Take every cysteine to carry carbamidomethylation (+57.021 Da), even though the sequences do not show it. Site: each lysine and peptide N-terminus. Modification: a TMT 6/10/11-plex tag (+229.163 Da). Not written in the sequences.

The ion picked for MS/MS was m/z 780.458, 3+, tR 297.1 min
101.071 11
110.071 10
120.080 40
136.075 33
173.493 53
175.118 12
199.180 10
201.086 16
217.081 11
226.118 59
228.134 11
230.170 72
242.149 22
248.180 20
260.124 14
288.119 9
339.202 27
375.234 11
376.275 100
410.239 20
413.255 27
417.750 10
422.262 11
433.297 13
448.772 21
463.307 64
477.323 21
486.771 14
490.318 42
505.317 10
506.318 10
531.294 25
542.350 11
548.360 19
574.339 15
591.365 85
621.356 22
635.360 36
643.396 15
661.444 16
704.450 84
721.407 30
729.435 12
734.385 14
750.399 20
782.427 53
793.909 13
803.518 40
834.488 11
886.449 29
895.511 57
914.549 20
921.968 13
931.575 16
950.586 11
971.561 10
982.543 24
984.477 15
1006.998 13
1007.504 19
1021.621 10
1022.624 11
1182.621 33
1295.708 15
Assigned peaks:
ion	m/z
y1 +K	376.275
y2 +S	463.307
y3 +Q	591.365
y4 +L	704.450
y5 +V	803.518
y6 +Q	931.575
b2 +YL	506.318
b3 +E	635.360
b4 +F	782.427
b5 +I	895.511
b6 +S	982.543
b8 +EA	1182.621
b9 +I	1295.708
y3-17	574.339
y6-17	914.549
internal-EA	201.086
internal-SE	217.081
internal-QV	228.134
internal-IQ	242.149
internal-SEA	288.119
Q immonium	101.071
F immonium	120.080
Y immonium	136.075
whole tag	230.170
Peptide matches:
  YLEFISEAIIQVLQSK	99%
Modifications: only the fixed ones
Chemical formula: C104[13C]8H181N21[15N]2O30
Calculated mass: 2338.3554 Da
Matched intensity: 54%
Backbone bonds with an ion: 13 of 15
Stretches of unproven order: Y1-L2, E7-A8

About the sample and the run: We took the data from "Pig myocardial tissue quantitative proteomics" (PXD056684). Sampled organism(s): Sus scrofa domesticus. Sample details: strain: Large White; material: myocardial tissue. Protein cleavage by trypsin. MS/MS on Orbitrap Fusion, fragmentation by HCD.